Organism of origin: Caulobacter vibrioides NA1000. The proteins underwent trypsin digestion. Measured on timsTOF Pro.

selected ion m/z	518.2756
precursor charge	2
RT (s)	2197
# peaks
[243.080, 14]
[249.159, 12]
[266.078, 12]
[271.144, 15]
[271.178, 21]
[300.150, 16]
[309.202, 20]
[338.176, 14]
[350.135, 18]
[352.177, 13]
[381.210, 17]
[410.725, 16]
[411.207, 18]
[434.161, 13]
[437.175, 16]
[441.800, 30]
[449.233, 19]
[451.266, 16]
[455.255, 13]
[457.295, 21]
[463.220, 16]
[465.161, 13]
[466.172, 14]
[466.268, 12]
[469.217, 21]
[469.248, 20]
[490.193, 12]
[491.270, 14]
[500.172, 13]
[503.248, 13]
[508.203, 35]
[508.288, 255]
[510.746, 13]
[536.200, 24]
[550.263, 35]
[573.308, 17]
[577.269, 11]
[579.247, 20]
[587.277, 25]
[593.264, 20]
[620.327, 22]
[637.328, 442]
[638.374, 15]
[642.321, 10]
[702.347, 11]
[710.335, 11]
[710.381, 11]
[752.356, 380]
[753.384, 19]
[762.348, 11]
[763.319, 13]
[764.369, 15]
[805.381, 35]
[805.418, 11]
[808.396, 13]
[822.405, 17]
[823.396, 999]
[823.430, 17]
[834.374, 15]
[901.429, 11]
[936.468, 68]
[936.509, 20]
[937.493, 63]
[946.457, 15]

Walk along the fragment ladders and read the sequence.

The precursor is at m/z 518.2756, its charge is 2+, and its neutral mass is 1034.537 Da.

Reading from the C-terminal end, the y series starts at water plus a proton (19.018):
y? 451.266: +432.248 = an unassigned stretch
y? 508.288: +57.022 = G
y? 637.328: +129.040 = E
y? 752.356: +115.028 = D
y? 823.396: +71.040 = A
y? 936.468: +113.072 = L/I
Delta mass, final y ion to intact peptide (MH+): 99.08 = V

What the steps support is VLADEG<gap 432.248>; they leave the rest open. Any L could be I.

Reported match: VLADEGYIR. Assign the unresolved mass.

432.248 = YIR (calculated 432.249)
The peptide's calculated mass is 1034.540 Da.

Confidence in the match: secure, 99%
What each peak is: 451.266 -> y3 | 508.288 -> y4 | 637.328 -> y5 | 752.356 -> y6 | 823.396 -> y7 | 936.468 -> y8 | 271.178 -> y2-NH3 | 805.381 -> y7-H2O | 381.210 -> b4-H2O | 350.135 -> EGY internal | 463.220 -> EGYI internal | 465.161 -> DEGY internal